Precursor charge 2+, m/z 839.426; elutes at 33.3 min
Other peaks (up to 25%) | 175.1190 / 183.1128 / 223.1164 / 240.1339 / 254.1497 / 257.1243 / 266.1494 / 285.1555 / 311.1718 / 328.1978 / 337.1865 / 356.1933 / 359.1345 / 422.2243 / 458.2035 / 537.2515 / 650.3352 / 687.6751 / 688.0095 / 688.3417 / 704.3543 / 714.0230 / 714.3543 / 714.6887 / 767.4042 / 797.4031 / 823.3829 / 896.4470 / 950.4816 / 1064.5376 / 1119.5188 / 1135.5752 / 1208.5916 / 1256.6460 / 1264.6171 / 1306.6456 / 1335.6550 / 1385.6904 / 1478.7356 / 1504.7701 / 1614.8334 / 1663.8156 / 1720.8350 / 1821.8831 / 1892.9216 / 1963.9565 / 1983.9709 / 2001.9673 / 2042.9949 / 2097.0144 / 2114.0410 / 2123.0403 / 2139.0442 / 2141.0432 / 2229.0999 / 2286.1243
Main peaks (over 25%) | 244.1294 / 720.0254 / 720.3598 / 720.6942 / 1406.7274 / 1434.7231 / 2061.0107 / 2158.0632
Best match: IERPVGDEPAAEAVPGA
Confidence in the match: 0.90
Mods: none
Formula: C72H116N20O26
Bond coverage: 7 of 16
Stretches of unproven order: I1-D7, P9-A10, P15-A17
Marked peaks: {"244.1294": "y3", "767.4042": "b7", "896.4470": "b8", "1064.5376": "b10", "1135.5752": "b11", "1264.6171": "b12", "1335.6550": "b13", "1406.7274": "a14", "1434.7231": "b14"}

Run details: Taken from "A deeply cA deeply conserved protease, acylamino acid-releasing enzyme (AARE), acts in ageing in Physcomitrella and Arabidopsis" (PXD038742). Experimental condition: organism: Physcomitrella patens. The proteins underwent trypsin digestion. Spectra were acquired on Q Exactive.